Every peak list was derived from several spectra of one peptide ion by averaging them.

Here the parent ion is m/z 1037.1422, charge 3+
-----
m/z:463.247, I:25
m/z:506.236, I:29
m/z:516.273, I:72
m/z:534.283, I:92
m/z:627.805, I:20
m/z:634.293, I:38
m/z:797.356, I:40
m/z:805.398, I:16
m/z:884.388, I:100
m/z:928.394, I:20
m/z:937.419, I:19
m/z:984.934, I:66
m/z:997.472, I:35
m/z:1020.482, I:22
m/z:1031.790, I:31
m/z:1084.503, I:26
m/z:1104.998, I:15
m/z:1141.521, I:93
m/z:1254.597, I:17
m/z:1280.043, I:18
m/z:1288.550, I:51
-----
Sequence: VVYTAPSSSQSEGFEDGNLGSLSYQEETK
Confidence in the match: 0.90
Molecular formula: C133H201N33O53
Explained intensity: 87%
Backbone bonds with an ion: 13 of 28
Interpreted peaks:
-----
m/z:463.247, I:25, annotation:b4
m/z:506.236, I:29, annotation:y4
m/z:516.273, I:72, annotation:b5-18
m/z:534.283, I:92, annotation:b5
m/z:627.805, I:20, annotation:y11(2+)
m/z:634.293, I:38, annotation:y5
m/z:797.356, I:40, annotation:y6
m/z:805.398, I:16, annotation:b8
m/z:884.388, I:100, annotation:y7
m/z:928.394, I:20, annotation:y17-18(2+)
m/z:937.419, I:19, annotation:y17(2+)
m/z:984.934, I:66, annotation:unassigned
m/z:997.472, I:35, annotation:y8
m/z:1020.482, I:22, annotation:b10
m/z:1031.790, I:31, annotation:unassigned
m/z:1084.503, I:26, annotation:y9
m/z:1104.998, I:15, annotation:unassigned
m/z:1141.521, I:93, annotation:y10
m/z:1254.597, I:17, annotation:y11
m/z:1280.043, I:18, annotation:y24-17(2+)
m/z:1288.550, I:51, annotation:y24(2+)
-----

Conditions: Species sampled: Zea mays. Ion dissociation was performed by CID.